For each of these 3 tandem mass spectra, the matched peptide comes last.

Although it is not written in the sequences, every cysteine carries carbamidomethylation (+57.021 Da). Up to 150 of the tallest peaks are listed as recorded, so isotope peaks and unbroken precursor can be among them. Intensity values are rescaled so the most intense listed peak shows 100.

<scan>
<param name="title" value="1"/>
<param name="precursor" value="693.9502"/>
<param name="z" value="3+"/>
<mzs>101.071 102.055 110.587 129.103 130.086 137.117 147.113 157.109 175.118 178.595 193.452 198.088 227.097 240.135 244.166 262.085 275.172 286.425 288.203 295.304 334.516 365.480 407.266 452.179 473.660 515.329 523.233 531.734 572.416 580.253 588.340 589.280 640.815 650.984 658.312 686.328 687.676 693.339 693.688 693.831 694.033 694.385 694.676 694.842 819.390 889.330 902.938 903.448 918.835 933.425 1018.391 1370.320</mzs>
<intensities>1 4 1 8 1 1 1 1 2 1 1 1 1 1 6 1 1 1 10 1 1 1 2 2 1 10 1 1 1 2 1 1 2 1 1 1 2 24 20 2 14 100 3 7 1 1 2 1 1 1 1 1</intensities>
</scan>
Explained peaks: y(1) = 147.11, y(2) = 244.17, y(5) = 588.34, y(8) = 933.43, y(9)++ = 531.73, b(7) = 889.33, b(8) = 1018.39, b(15)++ = 918.84, y(1)-H2O = 129.10, y(1)-NH3 = 130.09, y(3)-NH3++ = 178.60, y(6)-NH3 = 686.33, b(2)-H2O = 240.14, imm(E) = 102.06
Sequences that fit: {"KEEEDEEEEDDDSKEPK": 0.90}
Formula: C82H126N20O43
Monoisotopic mass: 2078.8288 Da
Protein: Chromodomain-helicase-DNA-binding protein 4 (CHD4, A0A8V0ZGB8)
Protein positions: 126-142
Order taken from the database: K1-E7, S13-E15

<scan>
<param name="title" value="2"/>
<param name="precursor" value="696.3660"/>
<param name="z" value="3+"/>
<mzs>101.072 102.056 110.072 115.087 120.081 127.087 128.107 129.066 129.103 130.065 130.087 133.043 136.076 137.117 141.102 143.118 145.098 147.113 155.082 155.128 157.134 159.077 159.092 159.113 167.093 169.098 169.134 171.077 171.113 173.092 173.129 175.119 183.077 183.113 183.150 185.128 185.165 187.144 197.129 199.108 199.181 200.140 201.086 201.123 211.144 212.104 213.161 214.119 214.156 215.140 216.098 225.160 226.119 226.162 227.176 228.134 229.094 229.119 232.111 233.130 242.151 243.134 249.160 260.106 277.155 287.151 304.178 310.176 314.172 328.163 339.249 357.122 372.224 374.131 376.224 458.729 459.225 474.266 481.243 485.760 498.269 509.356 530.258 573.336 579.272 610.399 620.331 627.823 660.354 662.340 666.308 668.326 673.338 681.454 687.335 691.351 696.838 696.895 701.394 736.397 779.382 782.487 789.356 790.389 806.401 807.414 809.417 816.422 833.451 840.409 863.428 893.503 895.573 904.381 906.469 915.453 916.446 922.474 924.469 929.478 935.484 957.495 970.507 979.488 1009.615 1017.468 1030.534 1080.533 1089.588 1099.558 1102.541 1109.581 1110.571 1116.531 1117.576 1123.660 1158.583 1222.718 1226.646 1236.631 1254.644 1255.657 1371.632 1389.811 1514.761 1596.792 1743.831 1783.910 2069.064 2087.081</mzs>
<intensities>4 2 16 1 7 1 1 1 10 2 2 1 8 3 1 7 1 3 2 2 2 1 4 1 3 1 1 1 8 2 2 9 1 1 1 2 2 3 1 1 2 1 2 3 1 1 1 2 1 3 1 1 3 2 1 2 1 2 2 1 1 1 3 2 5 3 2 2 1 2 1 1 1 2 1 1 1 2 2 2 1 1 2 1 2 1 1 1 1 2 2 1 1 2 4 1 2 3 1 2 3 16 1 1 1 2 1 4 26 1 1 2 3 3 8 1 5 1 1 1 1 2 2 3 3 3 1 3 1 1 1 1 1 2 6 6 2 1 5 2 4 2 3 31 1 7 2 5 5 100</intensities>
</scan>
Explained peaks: y(1) = 175.12, y(4) = 474.27, y(5) = 573.34, y(6) = 736.40, y(7) = 833.45, y(8) = 970.51, y(8)++ = 485.76, y(10) = 1158.58, y(15) = 1783.91, b(2) = 304.18, b(8) = 1030.53, b(9) = 1117.58, b(10) = 1254.64, b(10)++ = 627.82, b(12) = 1514.76, b(13)++ = 807.41, y(4)-NH3++ = 229.12, y(7)-NH3 = 816.42, b(2)-NH3 = 287.15, b(9)-H2O = 1099.56, b(10)-H2O = 1236.63, b(13)-NH3 = 1596.79, a(9) = 1089.59, a(10) = 1226.65, precursor = 2087.08, internal YVL = 376.22, internal PLTW = 498.27, imm(Q) = 101.07, imm(H) = 110.07, imm(F) = 120.08, imm(Y) = 136.08, imm(W) = 159.09, b(10) isotope = 1255.66
Sequences that fit: {"FRPLTWQTSHPYVLADR": 0.99}
Formula: C97H143N27O25
Monoisotopic mass: 2086.0748 Da
Protein: BMS1, ribosome biosis factor (BMS1, A0A8V0YGR9)
Protein positions: 244-260
Order taken from the database: F1-R2, P3-Q7, L14-D16

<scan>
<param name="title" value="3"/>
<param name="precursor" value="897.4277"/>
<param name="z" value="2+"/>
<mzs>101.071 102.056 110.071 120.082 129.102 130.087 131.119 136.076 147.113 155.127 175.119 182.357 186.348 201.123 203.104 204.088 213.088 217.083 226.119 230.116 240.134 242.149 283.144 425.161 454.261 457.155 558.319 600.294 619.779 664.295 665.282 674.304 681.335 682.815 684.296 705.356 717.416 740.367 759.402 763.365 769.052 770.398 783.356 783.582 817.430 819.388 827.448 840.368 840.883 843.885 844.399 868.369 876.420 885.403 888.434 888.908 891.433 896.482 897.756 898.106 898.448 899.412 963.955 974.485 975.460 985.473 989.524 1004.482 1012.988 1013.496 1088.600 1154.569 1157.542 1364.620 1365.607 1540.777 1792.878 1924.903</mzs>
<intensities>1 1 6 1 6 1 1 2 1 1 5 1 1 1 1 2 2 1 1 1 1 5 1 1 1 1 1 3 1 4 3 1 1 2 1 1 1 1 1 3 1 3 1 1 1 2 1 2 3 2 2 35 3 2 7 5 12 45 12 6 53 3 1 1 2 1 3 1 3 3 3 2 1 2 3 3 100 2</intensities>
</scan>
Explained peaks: y(1) = 175.12, y(9) = 975.46, y(12) = 1364.62, y(12)++ = 682.82, y(15)++ = 840.88, b(2) = 242.15, b(7) = 819.39, y(12)-NH3++ = 674.30, precursor-NH3++ = 888.91, imm(Q) = 101.07, imm(Y) = 136.08
Sequences that fit: {"LQTSPEYGQGM(ox)NPISR": 0.90}
Formula: C75H120N22O27S
Monoisotopic mass: 1792.8414 Da
Order taken from the database: T3-S4, P5-Y7, G8-S15

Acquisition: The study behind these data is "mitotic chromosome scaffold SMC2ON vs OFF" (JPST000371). The biological material was derived from Gallus gallus. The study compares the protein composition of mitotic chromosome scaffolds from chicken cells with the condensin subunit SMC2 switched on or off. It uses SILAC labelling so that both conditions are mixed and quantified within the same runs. Mitotic chromosome scaffolds isolated from SILAC-labelled cells with SMC2 on or off, mixed, digested and analysed by LC-MS/MS with HCD on an LTQ Orbitrap Velos. The peptides come from proteins digested with trypsin. For these measurements the instrument was LTQ Orbitrap Velos.